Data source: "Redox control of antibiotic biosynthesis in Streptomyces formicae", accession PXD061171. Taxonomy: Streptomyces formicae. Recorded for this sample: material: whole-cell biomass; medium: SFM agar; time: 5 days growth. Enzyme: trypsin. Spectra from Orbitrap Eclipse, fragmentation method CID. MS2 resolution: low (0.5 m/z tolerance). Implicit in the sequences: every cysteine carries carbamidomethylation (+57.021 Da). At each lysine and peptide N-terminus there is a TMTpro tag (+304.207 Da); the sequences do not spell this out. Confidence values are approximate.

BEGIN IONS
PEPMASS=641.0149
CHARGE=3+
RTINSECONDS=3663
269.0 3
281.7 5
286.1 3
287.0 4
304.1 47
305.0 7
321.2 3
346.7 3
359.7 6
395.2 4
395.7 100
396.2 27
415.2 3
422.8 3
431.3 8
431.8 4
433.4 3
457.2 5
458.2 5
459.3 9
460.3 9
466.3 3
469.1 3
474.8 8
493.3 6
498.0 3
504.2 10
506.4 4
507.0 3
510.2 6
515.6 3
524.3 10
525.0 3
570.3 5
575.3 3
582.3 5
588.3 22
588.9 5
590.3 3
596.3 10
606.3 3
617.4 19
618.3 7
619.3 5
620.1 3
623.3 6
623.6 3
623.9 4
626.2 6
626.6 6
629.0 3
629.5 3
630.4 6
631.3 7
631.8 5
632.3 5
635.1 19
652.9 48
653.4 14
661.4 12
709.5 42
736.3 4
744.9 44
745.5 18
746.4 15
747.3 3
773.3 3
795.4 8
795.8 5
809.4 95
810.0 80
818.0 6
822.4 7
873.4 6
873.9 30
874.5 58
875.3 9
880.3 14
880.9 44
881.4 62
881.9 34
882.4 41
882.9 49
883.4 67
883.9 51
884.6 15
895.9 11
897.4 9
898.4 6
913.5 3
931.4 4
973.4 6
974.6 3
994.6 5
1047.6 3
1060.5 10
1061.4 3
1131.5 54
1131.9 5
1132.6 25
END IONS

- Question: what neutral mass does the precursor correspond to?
  1920.023 Da, found by subtracting 1.00728 from the m/z and multiplying the difference by 3.

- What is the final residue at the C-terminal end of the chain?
  Arginine (R)

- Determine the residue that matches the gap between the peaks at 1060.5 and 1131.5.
  The separation is 71.0, consistent with alanine (A) at residue mass 71.0.

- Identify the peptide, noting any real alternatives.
  TRIDASVQELAEER
Chance of being right: 0.99

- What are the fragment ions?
  - 304.1: y2
- 504.2: y4
- 617.4: y5
- 746.4: y6
- 973.4: y8
- 1060.5: y9
- 1131.5: y10
- 623.9: y11++
- 395.7: b4++
- 474.8: b6++
- 1047.6: b7
- 524.3: b7++
- 588.3: b8++
- 652.9: b9++
- 709.5: b10++
- 744.9: b11++
- 809.4: b12++
- 873.9: b13++
- 635.1: precursor-H2O+++
- 618.3: y5 M+1
- 747.3: y6 M+1
- 974.6: y8 M+1
- 1061.4: y9 M+1

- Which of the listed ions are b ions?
  b4, b6, b7, b8, b9, b10, b11, b12 and b13.

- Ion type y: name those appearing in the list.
  y2, y4, y5, y6, y8, y9, y10 and y11.

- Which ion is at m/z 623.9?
  The peak at m/z 623.9 belongs to y11++, i.e. the last 11 residues (DASVQELAEER), charge 2+.